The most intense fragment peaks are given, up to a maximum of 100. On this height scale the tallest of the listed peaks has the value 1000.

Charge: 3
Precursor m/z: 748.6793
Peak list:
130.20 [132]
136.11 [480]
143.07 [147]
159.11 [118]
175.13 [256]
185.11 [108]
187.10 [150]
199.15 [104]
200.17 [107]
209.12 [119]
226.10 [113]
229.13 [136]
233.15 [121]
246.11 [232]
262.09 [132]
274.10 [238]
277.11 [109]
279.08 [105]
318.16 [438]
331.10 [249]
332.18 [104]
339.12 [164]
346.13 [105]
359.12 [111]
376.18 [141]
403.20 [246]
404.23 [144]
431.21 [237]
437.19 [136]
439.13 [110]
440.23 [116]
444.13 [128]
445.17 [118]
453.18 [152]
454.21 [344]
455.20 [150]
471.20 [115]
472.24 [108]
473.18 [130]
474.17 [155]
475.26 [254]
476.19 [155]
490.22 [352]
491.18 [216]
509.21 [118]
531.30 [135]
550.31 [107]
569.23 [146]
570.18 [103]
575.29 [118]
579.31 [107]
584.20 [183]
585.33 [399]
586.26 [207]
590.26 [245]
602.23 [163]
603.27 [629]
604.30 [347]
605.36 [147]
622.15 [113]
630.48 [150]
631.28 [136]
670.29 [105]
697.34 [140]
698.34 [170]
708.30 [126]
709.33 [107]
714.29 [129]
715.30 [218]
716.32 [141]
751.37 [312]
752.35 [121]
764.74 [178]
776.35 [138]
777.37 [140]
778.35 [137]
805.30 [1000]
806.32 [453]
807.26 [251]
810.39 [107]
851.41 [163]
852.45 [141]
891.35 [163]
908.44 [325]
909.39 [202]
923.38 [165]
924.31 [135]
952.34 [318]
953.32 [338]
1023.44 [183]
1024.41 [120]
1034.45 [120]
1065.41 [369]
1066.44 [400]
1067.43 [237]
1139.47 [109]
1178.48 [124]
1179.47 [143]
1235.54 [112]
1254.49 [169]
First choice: QNIDMILYDDDGTFLNNSR
Reliability: 99%
Other candidates: -
Modified residues: none; Calculated mass: 2243.0165 Da; Precursor error: -0.2 ppm; Backbone bonds with an ion: 11 of 18; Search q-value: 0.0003; Protein: Peptidase-like (Tery_1891, Q114C7); Residues: 614-632; Neutral mass: 2243.016 Da
Peaks accounted for: 175.13 (y1) | 262.09 (y2) | 376.18 (y3) | 490.22 (y4) | 603.27 (y5) | 851.41 (y7) | 908.44 (y8) | 1023.44 (y9) | 471.20 (b4) | 602.23 (b5) | 715.30 (b6) | 226.10 (b2-NH3) | 339.12 (b3-NH3) | 453.18 (b4-H2O) | 454.21 (b4-NH3) | 584.20 (b5-H2O) | 698.34 (b6-NH3) | 810.39 (b7-H2O) | 585.33 (y5-H2O or b5-NH3) | 697.34 (b12^2 or b6-H2O) | 136.11 (Imm-Y) | 909.39 (y8+i) | 1024.41 (y9+i)

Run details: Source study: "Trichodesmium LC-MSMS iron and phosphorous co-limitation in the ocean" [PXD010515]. Organism of origin: Trichodesmium erythraeum IMS101. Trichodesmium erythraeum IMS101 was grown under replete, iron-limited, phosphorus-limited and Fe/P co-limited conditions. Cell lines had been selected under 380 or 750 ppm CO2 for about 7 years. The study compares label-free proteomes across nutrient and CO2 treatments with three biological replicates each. Recorded for this sample: strain: IMS101. Protein digestion was performed with trypsin. Spectra were acquired on Orbitrap Fusion. The fragment scans are low resolution (about ±0.5 m/z).